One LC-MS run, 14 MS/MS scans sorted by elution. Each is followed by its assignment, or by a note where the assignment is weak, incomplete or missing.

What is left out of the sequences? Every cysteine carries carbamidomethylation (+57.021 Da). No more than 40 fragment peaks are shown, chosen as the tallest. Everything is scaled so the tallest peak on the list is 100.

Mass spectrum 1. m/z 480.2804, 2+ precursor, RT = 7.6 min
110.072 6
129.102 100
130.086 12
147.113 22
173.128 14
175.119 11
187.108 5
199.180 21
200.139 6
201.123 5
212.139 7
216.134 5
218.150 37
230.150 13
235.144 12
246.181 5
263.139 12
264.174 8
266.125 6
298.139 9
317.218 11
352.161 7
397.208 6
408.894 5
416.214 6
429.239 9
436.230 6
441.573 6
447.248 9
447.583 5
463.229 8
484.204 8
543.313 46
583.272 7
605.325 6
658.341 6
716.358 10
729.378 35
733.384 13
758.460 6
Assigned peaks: 147.113 = y1 | 605.325 = y4 | 733.384 = y5 | 129.102 = y1-H2O | 130.086 = y1-NH3 | 216.134 = y2-H2O | 716.358 = y5-NH3 | 199.180 = a2
Hits:
* LIQEK(gg)SK (strong)
PTMs: a diglycine remnant of ubiquitin on K5; Matched intensity: 36%; Neutral mass: 958.546 Da
Another precursor seems to contribute: TKADPEAVK [z=2] - 230.150 = b2 | 246.181 = y2 | 317.218 = y3 | 416.214 = b4 | 543.313 = y5 | 658.341 = y6 | 729.378 = y7

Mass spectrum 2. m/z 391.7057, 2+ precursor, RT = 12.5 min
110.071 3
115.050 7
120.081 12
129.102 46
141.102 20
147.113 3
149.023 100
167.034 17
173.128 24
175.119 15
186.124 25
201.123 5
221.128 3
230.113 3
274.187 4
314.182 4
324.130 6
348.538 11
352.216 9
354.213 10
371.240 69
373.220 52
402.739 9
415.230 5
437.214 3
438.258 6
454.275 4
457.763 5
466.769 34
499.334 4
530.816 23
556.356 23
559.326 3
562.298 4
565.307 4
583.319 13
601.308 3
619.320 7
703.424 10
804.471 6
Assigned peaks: no assignments
Hits: no reliable match
Neutral mass: 781.397 Da

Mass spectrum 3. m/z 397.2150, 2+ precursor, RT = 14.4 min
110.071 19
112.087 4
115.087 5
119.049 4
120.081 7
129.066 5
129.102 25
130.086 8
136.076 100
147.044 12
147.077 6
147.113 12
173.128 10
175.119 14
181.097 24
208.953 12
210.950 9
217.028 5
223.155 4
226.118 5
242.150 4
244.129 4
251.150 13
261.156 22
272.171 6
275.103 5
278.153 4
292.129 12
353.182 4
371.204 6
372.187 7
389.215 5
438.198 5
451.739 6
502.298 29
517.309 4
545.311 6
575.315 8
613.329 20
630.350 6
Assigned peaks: no assignments
Hits: unidentified
Neutral mass: 792.415 Da

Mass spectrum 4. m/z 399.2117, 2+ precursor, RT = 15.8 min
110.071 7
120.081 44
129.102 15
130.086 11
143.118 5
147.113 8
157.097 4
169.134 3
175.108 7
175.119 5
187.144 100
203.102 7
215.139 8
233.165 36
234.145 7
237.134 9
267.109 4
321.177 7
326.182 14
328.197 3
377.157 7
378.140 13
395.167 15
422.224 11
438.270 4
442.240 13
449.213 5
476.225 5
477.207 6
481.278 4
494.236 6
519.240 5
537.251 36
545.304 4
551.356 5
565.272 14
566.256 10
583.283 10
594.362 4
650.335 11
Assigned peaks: no assignments
Hits: no confident match
Neutral mass: 796.409 Da

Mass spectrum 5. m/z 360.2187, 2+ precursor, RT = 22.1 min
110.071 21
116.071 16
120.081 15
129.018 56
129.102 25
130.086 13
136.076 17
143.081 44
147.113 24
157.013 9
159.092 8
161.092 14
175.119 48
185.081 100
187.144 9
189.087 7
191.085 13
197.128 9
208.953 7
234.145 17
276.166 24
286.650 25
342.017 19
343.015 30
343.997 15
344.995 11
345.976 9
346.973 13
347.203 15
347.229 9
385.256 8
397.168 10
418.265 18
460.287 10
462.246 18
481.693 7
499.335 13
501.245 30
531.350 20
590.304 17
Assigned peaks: 147.113 = y1 | 234.145 = y2 | 347.229 = y3 | 418.265 = y4 | 531.350 = y5 | 189.087 = b2 | 129.102 = y1-H2O | 130.086 = y1-NH3 | 161.092 = a2
Hits:
* STLALSK (strong)
PTMs: none; Matched intensity: 19%; Neutral mass: 718.423 Da

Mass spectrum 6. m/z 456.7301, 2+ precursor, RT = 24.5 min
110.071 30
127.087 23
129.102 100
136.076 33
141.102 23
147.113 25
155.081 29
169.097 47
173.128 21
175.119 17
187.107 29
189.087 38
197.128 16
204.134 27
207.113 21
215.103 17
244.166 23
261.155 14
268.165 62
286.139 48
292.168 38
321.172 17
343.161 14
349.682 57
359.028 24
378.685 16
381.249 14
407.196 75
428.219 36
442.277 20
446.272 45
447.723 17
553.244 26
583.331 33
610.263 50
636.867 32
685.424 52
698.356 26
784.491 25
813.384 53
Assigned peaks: no assignments
Hits: not identified
Neutral mass: 911.446 Da

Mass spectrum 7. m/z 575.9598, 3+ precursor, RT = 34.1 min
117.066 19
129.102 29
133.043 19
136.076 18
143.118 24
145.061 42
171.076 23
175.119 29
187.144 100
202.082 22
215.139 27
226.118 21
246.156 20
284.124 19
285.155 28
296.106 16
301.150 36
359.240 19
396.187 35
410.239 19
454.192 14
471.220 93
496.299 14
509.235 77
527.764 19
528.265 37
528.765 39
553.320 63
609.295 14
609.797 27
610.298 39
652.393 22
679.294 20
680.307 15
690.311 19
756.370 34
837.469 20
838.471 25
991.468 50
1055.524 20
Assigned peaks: no assignments
Hits: no confident match
Neutral mass: 1724.858 Da

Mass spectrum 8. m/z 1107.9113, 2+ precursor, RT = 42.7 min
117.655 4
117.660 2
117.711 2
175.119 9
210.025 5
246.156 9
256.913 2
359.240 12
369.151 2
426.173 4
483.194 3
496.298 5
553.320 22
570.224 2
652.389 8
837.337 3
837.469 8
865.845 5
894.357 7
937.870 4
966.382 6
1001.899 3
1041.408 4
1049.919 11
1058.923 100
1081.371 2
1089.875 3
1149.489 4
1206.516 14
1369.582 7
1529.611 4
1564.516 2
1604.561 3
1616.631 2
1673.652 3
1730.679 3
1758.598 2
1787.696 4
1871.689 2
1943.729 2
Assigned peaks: no assignments
Hits: unassigned
Neutral mass: 2213.808 Da

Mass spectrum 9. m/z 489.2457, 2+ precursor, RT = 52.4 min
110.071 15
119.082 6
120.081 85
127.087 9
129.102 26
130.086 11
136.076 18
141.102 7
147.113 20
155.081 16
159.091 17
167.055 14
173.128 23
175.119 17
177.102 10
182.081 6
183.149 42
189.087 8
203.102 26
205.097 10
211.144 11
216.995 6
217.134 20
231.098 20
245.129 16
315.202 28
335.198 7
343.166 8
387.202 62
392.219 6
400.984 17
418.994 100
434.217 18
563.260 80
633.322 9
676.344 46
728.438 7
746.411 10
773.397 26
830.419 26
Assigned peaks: 175.119 = y1 | 434.217 = y3 | 563.260 = y4 | 676.344 = y5 | 773.397 = y6 | 387.202 = y6++ | 830.419 = y7 | 205.097 = b2 | 177.102 = a2 | 127.087 = int GP-CO | 155.081 = int GP | 183.149 = int PI-CO | 211.144 = int PI | 120.081 = imm(F)
Hits:
* FGPIECVR (strong)
PTMs: only the fixed ones; Matched intensity: 50%; Neutral mass: 976.477 Da

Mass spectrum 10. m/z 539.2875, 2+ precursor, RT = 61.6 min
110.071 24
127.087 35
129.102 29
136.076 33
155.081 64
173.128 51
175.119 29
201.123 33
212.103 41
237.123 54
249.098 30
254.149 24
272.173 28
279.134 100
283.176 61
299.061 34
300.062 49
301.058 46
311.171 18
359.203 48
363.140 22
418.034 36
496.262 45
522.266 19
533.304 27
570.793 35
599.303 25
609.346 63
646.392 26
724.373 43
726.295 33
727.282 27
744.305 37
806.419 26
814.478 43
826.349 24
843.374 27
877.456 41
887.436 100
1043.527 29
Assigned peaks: 175.119 = y1 | 533.304 = y5 | 646.392 = y6 | 806.419 = y7 | 877.456 = y8 | 201.123 = b2 | 254.149 = b3-H2O | 173.128 = a2
Hits:
* SLACLSSIAR (strong)
PTMs: only the fixed ones; Matched intensity: 17%; Neutral mass: 1076.560 Da
Another precursor seems to contribute: QHNYSNVIGPGVYDIHSPR [z=4] - 272.173 = y2 | 359.203 = y3 | 496.262 = y4 | 609.346 = y5 | 724.373 = y6 | 744.305 = b6 | 843.374 = b7 | 887.436 = y7 | 1043.527 = y9

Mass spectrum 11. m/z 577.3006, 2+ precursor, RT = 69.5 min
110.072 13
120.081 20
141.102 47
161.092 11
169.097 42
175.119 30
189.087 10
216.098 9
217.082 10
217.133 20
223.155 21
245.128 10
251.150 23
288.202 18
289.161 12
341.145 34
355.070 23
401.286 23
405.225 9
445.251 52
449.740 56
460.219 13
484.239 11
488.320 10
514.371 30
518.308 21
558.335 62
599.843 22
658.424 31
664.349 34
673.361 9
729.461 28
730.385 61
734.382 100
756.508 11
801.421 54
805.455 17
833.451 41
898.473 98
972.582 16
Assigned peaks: 664.349 = y5 | 189.087 = b2 | 161.092 = a2 | 120.081 = imm(F)
Hits:
* TSSTLPLCFK (weak)
Neutral mass: 1152.587 Da
Another precursor seems to contribute: HIGPLTDVPAGDIGVGGR [z=3] - 175.119 = y1 | 251.150 = b2 | 289.161 = y3 | 405.225 = b4 | 445.251 = y5 | 518.308 = b5 | 558.335 = y6 | 673.361 = y7 | 730.385 = y8 | 734.382 = b7 | 801.421 = y9 | 833.451 = b8 | 898.473 = y10

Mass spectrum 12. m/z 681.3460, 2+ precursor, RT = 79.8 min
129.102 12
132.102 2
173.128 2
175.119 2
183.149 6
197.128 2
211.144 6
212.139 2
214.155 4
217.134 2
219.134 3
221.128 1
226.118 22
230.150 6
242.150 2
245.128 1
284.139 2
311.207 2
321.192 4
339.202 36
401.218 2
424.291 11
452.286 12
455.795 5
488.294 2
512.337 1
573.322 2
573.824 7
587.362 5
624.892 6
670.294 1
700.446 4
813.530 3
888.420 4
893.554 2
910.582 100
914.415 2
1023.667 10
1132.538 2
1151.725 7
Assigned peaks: no assignments
Hits: no confident match
Neutral mass: 1360.677 Da

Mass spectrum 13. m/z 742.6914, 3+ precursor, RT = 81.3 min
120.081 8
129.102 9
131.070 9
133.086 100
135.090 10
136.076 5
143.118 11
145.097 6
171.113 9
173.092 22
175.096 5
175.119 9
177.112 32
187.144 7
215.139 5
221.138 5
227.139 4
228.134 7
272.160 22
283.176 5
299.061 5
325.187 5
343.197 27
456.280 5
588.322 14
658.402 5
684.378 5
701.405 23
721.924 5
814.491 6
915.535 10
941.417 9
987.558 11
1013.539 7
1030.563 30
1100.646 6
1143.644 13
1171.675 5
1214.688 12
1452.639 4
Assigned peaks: 941.417 = y9 | 1452.639 = y14 | 171.113 = b2 | 228.134 = b3 | 129.102 = y1-H2O | 143.118 = a2 | 136.076 = imm(Y)
Hits:
* GLGMSSLKPEDAVSDYSGLGDK (weak)
Neutral mass: 2225.052 Da

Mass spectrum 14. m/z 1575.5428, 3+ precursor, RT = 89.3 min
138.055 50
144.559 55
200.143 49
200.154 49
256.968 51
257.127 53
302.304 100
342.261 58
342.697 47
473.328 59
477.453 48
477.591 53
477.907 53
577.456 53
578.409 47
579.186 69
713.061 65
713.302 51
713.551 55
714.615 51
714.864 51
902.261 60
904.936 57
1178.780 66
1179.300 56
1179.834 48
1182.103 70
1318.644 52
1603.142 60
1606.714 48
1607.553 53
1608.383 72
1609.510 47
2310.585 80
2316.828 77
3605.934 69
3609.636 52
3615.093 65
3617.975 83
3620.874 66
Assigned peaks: no assignments
Hits: no reliable match
Neutral mass: 4723.607 Da

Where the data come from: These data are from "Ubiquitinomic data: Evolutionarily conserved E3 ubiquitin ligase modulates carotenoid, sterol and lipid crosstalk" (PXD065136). The sample was taken from Phaffia rhodozyma. Conditions of this sample: strain: CBS 6938; material: cells; time: 12 h culture; extract: K-ε-GG ubiquitin remnant peptide enrichment. The digestion used trypsin. These are HCD spectra acquired on Q Exactive HF-X.